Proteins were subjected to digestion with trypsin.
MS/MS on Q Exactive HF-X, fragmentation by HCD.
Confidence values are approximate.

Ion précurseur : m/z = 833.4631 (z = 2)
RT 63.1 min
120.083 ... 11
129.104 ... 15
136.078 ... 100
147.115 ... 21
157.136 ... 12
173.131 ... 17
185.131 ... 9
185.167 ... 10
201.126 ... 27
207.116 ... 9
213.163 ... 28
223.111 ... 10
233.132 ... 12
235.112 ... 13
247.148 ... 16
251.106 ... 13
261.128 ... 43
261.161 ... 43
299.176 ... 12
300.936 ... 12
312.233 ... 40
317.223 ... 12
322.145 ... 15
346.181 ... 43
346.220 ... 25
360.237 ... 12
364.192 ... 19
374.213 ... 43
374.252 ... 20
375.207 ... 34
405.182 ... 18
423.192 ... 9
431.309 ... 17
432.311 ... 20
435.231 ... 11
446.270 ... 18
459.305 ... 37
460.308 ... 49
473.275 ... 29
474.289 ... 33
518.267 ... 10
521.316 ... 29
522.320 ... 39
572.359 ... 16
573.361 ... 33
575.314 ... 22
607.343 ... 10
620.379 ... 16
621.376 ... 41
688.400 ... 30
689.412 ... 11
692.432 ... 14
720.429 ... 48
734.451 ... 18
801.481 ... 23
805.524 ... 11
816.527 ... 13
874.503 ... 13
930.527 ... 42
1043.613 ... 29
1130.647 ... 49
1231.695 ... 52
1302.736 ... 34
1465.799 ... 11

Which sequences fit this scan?
  ISYATSLELLEEAVK (confidence 99%)

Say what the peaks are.
y_1-18 (129.104); immonium Y (136.078); y_1 (147.115); a_2 (173.131); b_2 (201.126); y_3 (317.223); internal SYA (322.145); b_3-18 (346.181); b_3 (364.192); internal SYAT (423.192); b_4 (435.231); y_4 (446.270); b_5-18 (518.267); y_5 (575.314); y_11-18^2 (607.343); y_6 (688.400); y_7 (801.481); y_8 (930.527); y_9 (1043.613); y_10 (1130.647); y_11 (1231.695); y_12 (1302.736); y_13 (1465.799)

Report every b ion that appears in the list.
b2, b3 and b4.

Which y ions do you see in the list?
y1, y3, y4, y5, y6, y7, y8, y9, y10, y11, y12 and y13.

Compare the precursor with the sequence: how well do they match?
+14.6 ppm, based on a calculated m/z of 833.4509.

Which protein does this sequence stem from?
Aminotransferase (aspB, A0A1D2K806, Brochothrix thermosphacta), residues 371 to 385.